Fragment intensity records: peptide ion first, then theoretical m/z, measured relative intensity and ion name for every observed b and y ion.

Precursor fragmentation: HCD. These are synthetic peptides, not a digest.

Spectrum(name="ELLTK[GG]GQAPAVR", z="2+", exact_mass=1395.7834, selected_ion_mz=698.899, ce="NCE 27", peaks={175.119: (0.080, "y1"), 243.134: (0.170, "b2"), 274.187: (0.020, "y2"), 345.224: (0.020, "y3"), 356.218: (0.060, "b3"), 442.277: (0.340, "y4"), 457.266: (0.070, "b4"), 470.770: (0.110, "y8(2+)"), 513.314: (0.180, "y5"), 521.294: (0.330, "y9(2+)"), 577.836: (0.280, "y10(2+)"), 634.378: (0.030, "y11(2+)"), 641.373: (0.090, "y6"), 698.394: (1.000, "y7"), 699.404: (0.580, "b5"), 756.425: (0.010, "b6"), 884.484: (0.030, "b7"), 940.532: (0.250, "y8"), 955.521: (0.050, "b8"), 1041.580: (0.260, "y9"), 1154.664: (0.090, "y10"), 1222.679: (0.030, "b11")})

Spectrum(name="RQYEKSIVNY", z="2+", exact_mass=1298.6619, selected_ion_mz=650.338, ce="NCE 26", peaks={296.124: (0.750, "y2"), 395.193: (0.250, "y3"), 453.246: (0.125, "b7(2+)"), 502.780: (0.375, "b8(2+)"), 559.801: (0.500, "b9(2+)"), 577.273: (0.375, "b4"), 705.368: (0.375, "b5"), 792.400: (0.125, "b6"), 905.484: (0.625, "b7"), 1004.552: (1.000, "b8")})

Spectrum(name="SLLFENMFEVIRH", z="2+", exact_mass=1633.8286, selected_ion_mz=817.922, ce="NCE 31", peaks={156.077: (0.330, "y1"), 201.123: (1.000, "b2"), 312.178: (0.450, "y2"), 314.207: (0.820, "b3"), 425.262: (0.270, "y3"), 461.276: (0.110, "b4"), 466.245: (0.010, "y7(2+)"), 523.266: (0.060, "y8(2+)"), 524.330: (0.280, "y4"), 587.787: (0.100, "y9(2+)"), 590.318: (0.050, "b5"), 653.373: (0.360, "y5"), 661.322: (0.330, "y10(2+)"), 704.361: (0.040, "b6"), 717.864: (0.320, "y11(2+)"), 774.406: (0.030, "y12(2+)"), 800.441: (0.650, "y6"), 835.402: (0.070, "b7"), 931.482: (0.370, "y7"), 1045.525: (0.640, "y8"), 1111.513: (0.020, "b9"), 1174.567: (0.680, "y9"), 1210.581: (0.020, "b10"), 1321.636: (0.620, "y10"), 1434.720: (0.150, "y11"), 1479.766: (0.090, "b12")})

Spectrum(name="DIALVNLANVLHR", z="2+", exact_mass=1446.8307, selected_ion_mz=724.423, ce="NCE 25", peaks={175.119: (0.200, "y1"), 229.118: (0.267, "b2"), 300.155: (1.000, "b3"), 312.178: (0.267, "y2"), 413.239: (0.800, "b4"), 425.262: (0.267, "y3"), 512.308: (0.267, "b5"), 518.307: (0.200, "y9(2+)"), 524.330: (0.067, "y4"), 574.849: (0.333, "y10(2+)"), 610.367: (0.533, "y11(2+)"), 626.351: (0.133, "b6"), 638.373: (0.200, "y5"), 709.410: (0.533, "y6"), 739.435: (0.133, "b7"), 822.494: (0.200, "y7"), 936.537: (0.733, "y8"), 1035.606: (0.400, "y9"), 1148.690: (0.067, "y10")})

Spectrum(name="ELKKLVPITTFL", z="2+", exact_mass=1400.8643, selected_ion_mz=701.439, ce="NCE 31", peaks={132.102: (0.040, "y1"), 243.134: (0.080, "b2"), 279.170: (1.000, "y2"), 371.229: (0.040, "b3"), 380.218: (0.150, "y3"), 461.310: (0.040, "b8(2+)"), 481.266: (0.080, "y4"), 499.324: (0.100, "b4"), 511.834: (0.090, "b9(2+)"), 562.358: (0.250, "b10(2+)"), 580.376: (0.050, "y10(2+)"), 612.408: (0.160, "b5"), 635.892: (0.090, "b11(2+)"), 636.918: (0.050, "y11(2+)"), 691.403: (0.520, "y6"), 711.476: (0.770, "b6"), 790.471: (0.060, "y7"), 808.529: (0.030, "b7"), 921.613: (0.210, "b8"), 1022.661: (0.170, "b9"), 1031.650: (0.030, "y9"), 1123.708: (0.280, "b10"), 1159.745: (0.020, "y10")})

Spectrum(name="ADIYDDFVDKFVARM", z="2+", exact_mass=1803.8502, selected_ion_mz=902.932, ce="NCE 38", peaks={187.071: (0.180, "b2"), 300.155: (0.350, "b3"), 306.159: (0.070, "y2"), 377.197: (0.180, "y3"), 433.731: (0.020, "y7(2+)"), 463.219: (0.030, "b4"), 476.265: (0.210, "y4"), 556.800: (0.070, "y9(2+)"), 578.246: (0.020, "b5"), 614.313: (0.030, "y10(2+)"), 623.333: (0.390, "y5"), 671.827: (0.060, "y11(2+)"), 693.273: (0.030, "b6"), 751.428: (1.000, "y6"), 753.358: (0.070, "y12(2+)"), 866.455: (0.580, "y7"), 965.524: (0.370, "y8"), 1112.592: (0.380, "y9"), 1227.619: (0.310, "y10"), 1342.646: (0.440, "y11"), 1505.709: (0.280, "y12")})

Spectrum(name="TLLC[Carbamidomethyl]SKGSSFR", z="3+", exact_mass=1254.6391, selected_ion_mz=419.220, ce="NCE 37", peaks={175.119: (0.280, "y1"), 215.139: (0.170, "b2"), 322.187: (0.060, "y2"), 341.188: (0.100, "y6(2+)"), 384.704: (0.080, "y7(2+)"), 409.219: (0.090, "y3"), 464.719: (0.380, "y8(2+)"), 496.251: (0.140, "y4"), 521.261: (0.070, "y9(2+)"), 553.273: (1.000, "y5"), 681.368: (0.260, "y6"), 768.400: (0.580, "y7"), 928.431: (0.180, "y8")})

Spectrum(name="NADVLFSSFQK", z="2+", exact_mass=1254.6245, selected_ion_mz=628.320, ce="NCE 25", peaks={147.113: (0.060, "y1"), 186.087: (0.690, "b2"), 275.171: (0.040, "y2"), 301.114: (0.440, "b3"), 372.190: (0.120, "y6(2+)"), 400.183: (0.460, "b4"), 422.240: (0.050, "y3"), 509.272: (0.140, "y4"), 513.267: (0.200, "b5"), 596.304: (0.490, "y5"), 660.335: (0.070, "b6"), 743.372: (0.850, "y6"), 747.367: (0.020, "b7"), 856.456: (1.000, "y7"), 955.525: (0.360, "y8"), 1070.552: (0.670, "y9"), 1141.589: (0.030, "y10")})